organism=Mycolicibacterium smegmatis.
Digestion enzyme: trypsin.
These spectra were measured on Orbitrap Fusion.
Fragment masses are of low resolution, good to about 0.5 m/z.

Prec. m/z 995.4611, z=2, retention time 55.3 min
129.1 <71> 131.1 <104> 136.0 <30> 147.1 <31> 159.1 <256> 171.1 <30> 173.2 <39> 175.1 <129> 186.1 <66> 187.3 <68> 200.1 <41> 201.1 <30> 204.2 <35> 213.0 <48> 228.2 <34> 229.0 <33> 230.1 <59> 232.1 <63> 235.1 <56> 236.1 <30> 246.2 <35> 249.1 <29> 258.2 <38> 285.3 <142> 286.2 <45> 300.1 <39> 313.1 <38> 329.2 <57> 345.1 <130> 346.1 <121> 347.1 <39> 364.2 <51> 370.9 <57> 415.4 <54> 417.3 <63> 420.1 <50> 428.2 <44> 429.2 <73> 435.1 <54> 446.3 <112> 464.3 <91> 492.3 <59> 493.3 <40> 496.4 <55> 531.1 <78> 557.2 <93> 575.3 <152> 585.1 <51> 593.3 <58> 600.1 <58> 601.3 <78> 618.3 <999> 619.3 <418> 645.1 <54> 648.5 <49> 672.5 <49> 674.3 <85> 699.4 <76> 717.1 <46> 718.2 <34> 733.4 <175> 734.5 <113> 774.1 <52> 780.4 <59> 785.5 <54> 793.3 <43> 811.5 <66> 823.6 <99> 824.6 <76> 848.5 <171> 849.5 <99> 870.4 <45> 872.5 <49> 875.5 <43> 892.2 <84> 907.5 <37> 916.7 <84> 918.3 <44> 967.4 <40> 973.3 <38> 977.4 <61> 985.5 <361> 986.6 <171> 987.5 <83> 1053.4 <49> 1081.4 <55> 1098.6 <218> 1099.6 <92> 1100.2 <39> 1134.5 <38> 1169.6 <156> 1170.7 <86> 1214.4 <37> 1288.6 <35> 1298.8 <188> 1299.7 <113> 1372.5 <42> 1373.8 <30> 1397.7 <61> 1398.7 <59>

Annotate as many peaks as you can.
131.1	a2
159.1	b2
175.1	y1
228.2	y2-H2O
230.1	b3
246.2	y2
345.1	b4
464.3	a5
492.3	b5
575.3	b6-H2O
593.3	b6
618.3	y6
619.3	y6 isotope
674.3	b7-H2O
699.4	y13²⁺
733.4	y7
823.6	y15²⁺
848.5	y8
849.5	y8 isotope
916.7	y17²⁺
967.4	y9-H2O
985.5	y9
1098.6	y10
1099.6	y10 isotope
1169.6	y11
1170.7	y11 isotope
1298.8	y12
1299.7	y12 isotope
1397.7	y13
1398.7	y13 isotope

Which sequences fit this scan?
1. SAADFTVEALHDDPTSSAR (0.98)

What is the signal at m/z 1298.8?
m/z 1298.8, ion y12, the last 12 residues (EALHDDPTSSAR), charge 1+.

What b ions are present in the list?
b2, b3, b4, b5 and b6.